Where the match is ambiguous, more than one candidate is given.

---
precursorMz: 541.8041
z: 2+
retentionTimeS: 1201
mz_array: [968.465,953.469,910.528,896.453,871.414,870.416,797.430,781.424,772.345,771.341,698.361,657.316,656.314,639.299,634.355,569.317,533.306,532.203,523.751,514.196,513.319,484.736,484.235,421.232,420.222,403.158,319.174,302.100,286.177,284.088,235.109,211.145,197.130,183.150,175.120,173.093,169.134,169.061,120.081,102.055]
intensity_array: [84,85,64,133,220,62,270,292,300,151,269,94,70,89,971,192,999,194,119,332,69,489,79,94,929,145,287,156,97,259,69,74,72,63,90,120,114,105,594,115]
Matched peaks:
* 175.120 = y1+
* 569.317 = y5+
* 698.361 = y6+
* 797.430 = y7+
* 173.093 = b2+
* 286.177 = b3+
* 102.055 = immonium E
Putative peptide: TAIVEGLAH[Oxidation]R
Assignment confidence: 35%
Could also be: none close
Measured neutral mass: 1081.594 Da

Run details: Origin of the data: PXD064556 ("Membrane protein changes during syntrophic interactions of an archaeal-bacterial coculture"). The study covers Nitratidesulfovibrio vulgaris str. Hildenborough and Methanococcus maripaludis S2. Sample conditions: material: whole cells; medium: CCMA medium, anaerobic, 37 °C; time: stationary phase. The digest was prepared with trypsin. Setup: Orbitrap Exploris 480, HCD.